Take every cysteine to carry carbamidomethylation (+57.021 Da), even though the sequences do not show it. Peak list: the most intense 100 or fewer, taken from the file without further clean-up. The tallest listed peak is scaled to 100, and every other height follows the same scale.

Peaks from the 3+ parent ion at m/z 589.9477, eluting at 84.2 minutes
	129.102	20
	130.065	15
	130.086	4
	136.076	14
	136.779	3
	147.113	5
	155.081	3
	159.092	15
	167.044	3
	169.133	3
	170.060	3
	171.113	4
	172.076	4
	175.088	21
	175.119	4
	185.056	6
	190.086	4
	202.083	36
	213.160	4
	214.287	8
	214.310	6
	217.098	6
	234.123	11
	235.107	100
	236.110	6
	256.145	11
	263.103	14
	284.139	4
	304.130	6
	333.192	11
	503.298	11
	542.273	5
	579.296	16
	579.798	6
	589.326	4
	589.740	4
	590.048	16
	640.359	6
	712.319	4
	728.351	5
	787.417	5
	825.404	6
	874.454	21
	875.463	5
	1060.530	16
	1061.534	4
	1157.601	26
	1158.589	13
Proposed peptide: DFSNFPWSFHGIWK [0.99]
Precursor error: +0.4 ppm | Matched intensity: 66% | Bonds covered: 9 of 13 | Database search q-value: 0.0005
Marked peaks:
147.113  y(1)
333.192  y(2)
503.298  y(4)
640.359  y(5)
787.417  y(6)
874.454  y(7)
1060.530  y(8)
1157.601  y(9)
579.296  y(9)^2
263.103  b(2)
129.102  y(1)-H2O
130.086  y(1)-NH3
235.107  a(2)
171.113  internal GI
202.083  internal SN
256.145  internal PW-CO
284.139  internal PW
712.319  internal PWSFHG
159.092  imm(W)
236.110  a(2) M+1
579.798  y(9)^2 M+1
875.463  y(7) M+1
1061.534  y(8) M+1

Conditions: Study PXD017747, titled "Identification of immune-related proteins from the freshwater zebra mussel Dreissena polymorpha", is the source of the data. Sample species: Dreissena polymorpha. Digestion of the proteins employed trypsin. MS instrument: Q Exactive HF.